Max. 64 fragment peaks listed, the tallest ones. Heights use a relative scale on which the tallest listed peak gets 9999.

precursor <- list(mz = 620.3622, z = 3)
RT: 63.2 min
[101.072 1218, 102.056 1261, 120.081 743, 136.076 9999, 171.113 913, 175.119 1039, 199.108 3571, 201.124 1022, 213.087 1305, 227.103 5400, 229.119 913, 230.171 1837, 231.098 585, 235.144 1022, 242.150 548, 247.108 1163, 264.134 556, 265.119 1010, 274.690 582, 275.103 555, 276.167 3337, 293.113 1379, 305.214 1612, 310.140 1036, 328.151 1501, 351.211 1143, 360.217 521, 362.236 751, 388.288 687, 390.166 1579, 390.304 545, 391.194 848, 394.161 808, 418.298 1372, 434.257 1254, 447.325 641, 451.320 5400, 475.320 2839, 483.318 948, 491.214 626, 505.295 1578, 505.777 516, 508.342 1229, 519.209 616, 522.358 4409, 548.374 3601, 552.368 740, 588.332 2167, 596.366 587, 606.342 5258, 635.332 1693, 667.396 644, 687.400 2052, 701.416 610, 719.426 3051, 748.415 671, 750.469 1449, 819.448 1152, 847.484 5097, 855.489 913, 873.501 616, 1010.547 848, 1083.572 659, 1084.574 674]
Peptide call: (+304.21)-EATIQYVEVAK(+304.21) (very high, 99%)
Modifications: a TMTpro tag on the N-terminus and a TMTpro tag on K11; Elemental formula: C72[13C]14H141N15[15N]4O25; Monoisotopic mass: 1858.0697 Da; Mass error: -2.7 ppm; Bond coverage: 9 of 10; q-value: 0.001; Precursor neutral mass: 1858.065 Da; Order not fixed by the main ion series: E8-V9
Labelled peaks:
- imm. Q, 101.072
- imm. E, 102.056
- imm. Y, 136.076
- whole tag, 305.214
- b1, 434.257
- y1, 451.320
- b2, 505.295
- y2, 522.358
- b3-H2O, 588.332
- b3, 606.342
- b4-H2O, 701.416
- b4, 719.426
- y4, 750.469
- b5, 847.484
- b6, 1010.547

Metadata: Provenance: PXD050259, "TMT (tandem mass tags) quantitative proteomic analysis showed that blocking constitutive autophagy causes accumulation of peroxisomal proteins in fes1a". Sampled organism(s): Arabidopsis thaliana. Recorded for this sample: material: seedlings; medium: MS solid medium. Enzymatic digestion was performed using trypsin. Acquired on Q Exactive HF with HCD.